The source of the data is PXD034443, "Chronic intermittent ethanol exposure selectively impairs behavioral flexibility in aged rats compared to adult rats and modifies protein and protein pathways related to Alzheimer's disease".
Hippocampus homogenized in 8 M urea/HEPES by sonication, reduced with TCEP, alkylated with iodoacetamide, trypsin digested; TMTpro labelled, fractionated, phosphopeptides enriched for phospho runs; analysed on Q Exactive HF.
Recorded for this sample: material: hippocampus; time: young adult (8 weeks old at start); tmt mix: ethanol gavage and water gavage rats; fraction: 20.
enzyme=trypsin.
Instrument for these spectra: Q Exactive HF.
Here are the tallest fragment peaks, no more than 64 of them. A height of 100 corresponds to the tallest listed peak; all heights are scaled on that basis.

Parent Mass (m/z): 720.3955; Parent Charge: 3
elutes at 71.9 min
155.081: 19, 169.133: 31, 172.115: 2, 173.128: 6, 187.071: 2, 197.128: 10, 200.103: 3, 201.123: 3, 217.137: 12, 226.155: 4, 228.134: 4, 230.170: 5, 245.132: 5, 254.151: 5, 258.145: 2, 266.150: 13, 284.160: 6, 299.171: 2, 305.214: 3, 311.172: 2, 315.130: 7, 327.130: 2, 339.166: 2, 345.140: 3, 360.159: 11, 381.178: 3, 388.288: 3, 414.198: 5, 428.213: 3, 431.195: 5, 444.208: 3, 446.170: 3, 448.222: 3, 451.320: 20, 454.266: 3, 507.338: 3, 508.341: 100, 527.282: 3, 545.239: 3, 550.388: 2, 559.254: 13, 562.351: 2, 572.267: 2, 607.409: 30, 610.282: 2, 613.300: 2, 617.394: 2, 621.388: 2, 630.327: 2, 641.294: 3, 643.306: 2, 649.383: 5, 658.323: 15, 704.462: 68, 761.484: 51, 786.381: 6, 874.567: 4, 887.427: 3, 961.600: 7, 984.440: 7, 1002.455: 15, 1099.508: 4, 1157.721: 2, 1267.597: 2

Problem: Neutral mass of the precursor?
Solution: Result 2158.165 Da; calc: (m/z − 1.00728) × 3.

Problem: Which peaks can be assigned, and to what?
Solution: 155.081 is GP internal | 169.133 is PV-CO internal | 173.128 is SI-CO internal | 187.071 is DA internal | 197.128 is PV internal | 200.103 is AQ internal | 201.123 is SI internal | 217.137 is a2 | 228.134 is QV internal | 245.132 is b2 | 254.151 is GPV internal | 258.145 is SIG internal | 266.150 is PVS-H2O internal | 284.160 is PVS internal | 299.171 is AQV internal | 305.214 is whole tag | 311.172 is GPVG internal | 315.130 is DAQ internal | 327.130 is QTD-H2O internal | 345.140 is QTD internal | 360.159 is b3 | 414.198 is DAQV internal | 428.213 is LDAQ internal | 431.195 is b4 | 444.208 is VQTD internal | 451.320 is y1 | 454.266 is PVSIG internal | 508.341 is y2 | 559.254 is b5 | 607.409 is y3 | 630.327 is a6 | 641.294 is b6-NH3 | 658.323 is b6 | 704.462 is y4 | 761.484 is y5 | 786.381 is b7 | 874.567 is y6 | 887.427 is b8 | 961.600 is y7 | 984.440 is b9-H2O | 1002.455 is b9 | 1099.508 is b10 | 1157.721 is y9 | 1267.597 is b12-H2O

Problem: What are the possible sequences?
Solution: MLDAQVQTDPVSIGPVGK[+304.2071]
Posterior probability: 0.99

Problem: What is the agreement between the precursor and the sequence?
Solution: A theoretical m/z of 720.3949 puts the error at +0.8 ppm.

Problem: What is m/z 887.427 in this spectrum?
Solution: That's b8 at m/z 887.427, in other words the first 8 residues (MLDAQVQT), charge 1+.